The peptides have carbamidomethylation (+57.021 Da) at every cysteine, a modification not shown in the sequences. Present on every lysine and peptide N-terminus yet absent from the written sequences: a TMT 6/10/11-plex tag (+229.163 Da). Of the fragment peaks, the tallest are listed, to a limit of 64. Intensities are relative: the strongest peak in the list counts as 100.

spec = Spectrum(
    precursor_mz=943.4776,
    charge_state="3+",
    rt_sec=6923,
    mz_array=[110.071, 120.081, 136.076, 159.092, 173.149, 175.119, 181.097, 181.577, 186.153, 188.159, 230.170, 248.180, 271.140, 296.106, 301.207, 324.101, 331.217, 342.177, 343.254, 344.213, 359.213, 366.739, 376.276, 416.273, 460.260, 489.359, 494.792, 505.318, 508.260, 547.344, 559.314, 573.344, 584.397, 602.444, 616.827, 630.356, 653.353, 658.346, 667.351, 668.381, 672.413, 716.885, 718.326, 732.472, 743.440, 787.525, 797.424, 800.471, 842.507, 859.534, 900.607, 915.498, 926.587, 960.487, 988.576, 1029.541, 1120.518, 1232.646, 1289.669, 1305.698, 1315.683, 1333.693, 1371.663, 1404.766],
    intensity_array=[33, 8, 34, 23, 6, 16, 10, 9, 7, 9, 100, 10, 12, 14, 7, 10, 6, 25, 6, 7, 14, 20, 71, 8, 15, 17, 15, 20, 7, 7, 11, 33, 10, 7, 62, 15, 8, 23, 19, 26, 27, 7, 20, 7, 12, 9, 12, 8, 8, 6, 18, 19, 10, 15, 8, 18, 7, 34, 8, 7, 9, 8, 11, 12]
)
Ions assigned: F immonium at 120.081; Y immonium at 136.076; cleaved tag at 230.170; int(YC-CO) at 296.106; int(YC) at 324.101; y1 at 376.276; b6++ at 494.792; y2 at 505.318; b7++ at 559.314; b8++ at 616.827; b3-NH3 at 630.356; b9-H2O++ at 658.346; b9++ at 667.351; y3 at 668.381; b10++ at 716.885; b4-NH3 at 743.440; y4 at 797.424; b5-NH3 at 842.507; b5 at 859.534; y5 at 960.487; b6 at 988.576; y6 at 1120.518; b8 at 1232.646; a9 at 1305.698; b9-H2O at 1315.683; b9 at 1333.693
Peptide: RFNIVEEDTVLYCYEYEK
P(correct): 99%
Molecular formula: C123[13C]8H196N26[15N]2O39S
Calculated monoisotopic mass: 2827.4144 Da
Precursor error: -1.2 ppm
Share of listed intensity explained: 53%
Protein: Connector enhancer of kinase suppressor of ras 2 (Cnksr2, Q80YA9)
Protein positions: 402-419
Taxon: Mus musculus
Neutral mass: 2827.411 Da
Stretches of unproven order: R1-V5, L11-Y12

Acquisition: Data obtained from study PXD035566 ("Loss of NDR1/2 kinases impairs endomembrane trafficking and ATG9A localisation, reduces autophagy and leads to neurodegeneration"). The specimen is from Mus musculus. The sample: strain: C57BL/6J background; material: hippocampus; time: postnatal day 20; extract: total proteome (phospho-enrichment flow-through), high-pH reversed-phase fraction; tmt mix: 5 control and 5 Ndr1/2 double knockout hippocampi; fraction: high-pH fraction 4. Digestion protease: trypsin. Instrument: Orbitrap Eclipse; fragmentation: HCD.